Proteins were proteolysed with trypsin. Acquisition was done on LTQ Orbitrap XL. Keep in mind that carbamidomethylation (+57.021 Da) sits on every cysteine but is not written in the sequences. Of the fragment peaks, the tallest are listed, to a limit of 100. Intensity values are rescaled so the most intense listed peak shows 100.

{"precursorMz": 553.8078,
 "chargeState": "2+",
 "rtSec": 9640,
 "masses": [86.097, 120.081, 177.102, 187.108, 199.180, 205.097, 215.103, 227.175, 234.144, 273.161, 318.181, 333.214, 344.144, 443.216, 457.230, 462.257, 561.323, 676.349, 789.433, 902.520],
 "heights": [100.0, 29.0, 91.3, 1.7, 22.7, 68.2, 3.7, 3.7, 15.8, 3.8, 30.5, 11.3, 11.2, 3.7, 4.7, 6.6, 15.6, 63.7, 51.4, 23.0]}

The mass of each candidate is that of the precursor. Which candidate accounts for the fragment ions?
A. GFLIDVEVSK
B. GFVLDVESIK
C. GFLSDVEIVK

The answer is A. Matching b and y ions: 9 for A, 2 for B and 4 for C.

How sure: 99%
What each peak is: imm. L/I (86.097), a2 (177.102), b2 (205.097), y6 (676.349), y7 (789.433), b3 (318.181), imm. F (120.081), y8 (902.520), internal LI-CO (199.180), y2 (234.144), y5 (561.323), y3 (333.214), internal DVE (344.144), y4 (462.257), internal IDVE (457.230), internal DV (215.103), internal LI (227.175), internal DVEV (443.216), internal VS (187.108)